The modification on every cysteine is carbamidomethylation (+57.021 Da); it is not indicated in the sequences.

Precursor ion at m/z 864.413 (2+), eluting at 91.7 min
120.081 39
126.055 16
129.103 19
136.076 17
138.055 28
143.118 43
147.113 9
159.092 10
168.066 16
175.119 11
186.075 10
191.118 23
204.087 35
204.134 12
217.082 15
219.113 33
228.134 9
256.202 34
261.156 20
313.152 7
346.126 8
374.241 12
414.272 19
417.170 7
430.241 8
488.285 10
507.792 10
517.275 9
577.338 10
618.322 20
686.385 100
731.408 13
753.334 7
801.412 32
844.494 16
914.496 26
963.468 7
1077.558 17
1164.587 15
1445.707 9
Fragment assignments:
mz,ion
147.113,y1 +K
204.134,y2 +G
261.156,y3 +G
374.241,y4 +L
488.285,y5 +N
686.385,y7 +PT
801.412,y8 +D
914.496,y9 +L
1077.558,y10 +Y
1164.587,y11 +S
219.113,b2 +FA
129.103,y1-H2O
191.118,a2
217.082,TD internal
228.134,NL internal
313.152,PTN internal
346.126,TDE internal
120.081,F immonium
136.076,Y immonium
Suggested sequence: FATDESYLDPTNLGGK, confident
Modified residues: none
Bond coverage: 11 of 15
From protein: Spectrin alpha chain (GEV33_009626, A0A8J6HEM6)
Stretches of unproven order: F1-A2, T3-E5, P10-T11

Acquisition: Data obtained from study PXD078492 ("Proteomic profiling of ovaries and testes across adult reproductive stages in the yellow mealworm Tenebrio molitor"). The sample material stems from Tenebrio molitor. The sample: material: ovary; time: 1 days post-eclosion. The protease used was trypsin. Instrument: Q Exactive HF, HCD.